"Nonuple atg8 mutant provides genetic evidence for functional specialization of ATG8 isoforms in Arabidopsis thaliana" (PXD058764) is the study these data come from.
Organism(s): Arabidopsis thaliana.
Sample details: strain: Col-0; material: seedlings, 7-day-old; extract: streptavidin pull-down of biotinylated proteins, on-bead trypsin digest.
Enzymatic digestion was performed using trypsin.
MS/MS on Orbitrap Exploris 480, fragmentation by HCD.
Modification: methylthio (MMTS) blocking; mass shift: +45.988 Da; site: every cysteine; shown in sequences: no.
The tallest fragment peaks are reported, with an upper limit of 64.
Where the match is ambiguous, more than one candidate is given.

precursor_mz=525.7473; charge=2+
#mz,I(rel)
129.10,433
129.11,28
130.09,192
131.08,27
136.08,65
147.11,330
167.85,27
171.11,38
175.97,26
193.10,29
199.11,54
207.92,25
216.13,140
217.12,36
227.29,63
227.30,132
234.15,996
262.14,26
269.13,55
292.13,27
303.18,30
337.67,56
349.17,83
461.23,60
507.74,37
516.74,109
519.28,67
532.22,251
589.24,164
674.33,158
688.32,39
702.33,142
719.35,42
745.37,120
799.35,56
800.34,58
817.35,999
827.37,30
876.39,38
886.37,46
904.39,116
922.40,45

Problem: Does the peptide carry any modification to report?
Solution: No, nothing to report.

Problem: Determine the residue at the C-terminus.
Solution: Lysine, written K.

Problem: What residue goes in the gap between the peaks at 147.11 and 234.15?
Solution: Gap 87.04: serine (S), residue mass 87.03.

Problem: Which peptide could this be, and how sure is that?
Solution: ERMDGIDSK
Probability correct: 99%

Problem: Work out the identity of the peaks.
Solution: 129.10 [y1-H2O]; 130.09 [y1-NH3]; 147.11 [y1]; 171.11 [GI internal]; 216.13 [y2-H2O]; 217.12 [y2-NH3]; 234.15 [y2]; 269.13 [b2-NH3]; 349.17 [y3]; 461.23 [y8 2+]; 516.74 [precursor-H2O 2+]; 519.28 [y5]; 532.22 [b4]; 589.24 [b5]; 674.33 [a6]; 702.33 [b6]; 799.35 [b7-H2O]; 800.34 [b7-NH3]; 817.35 [b7]; 876.39 [a8]; 886.37 [b8-H2O]; 904.39 [b8]

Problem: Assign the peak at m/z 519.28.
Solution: The peak at m/z 519.28 comes from y5, that is, the last 5 residues (GIDSK), charge 1+.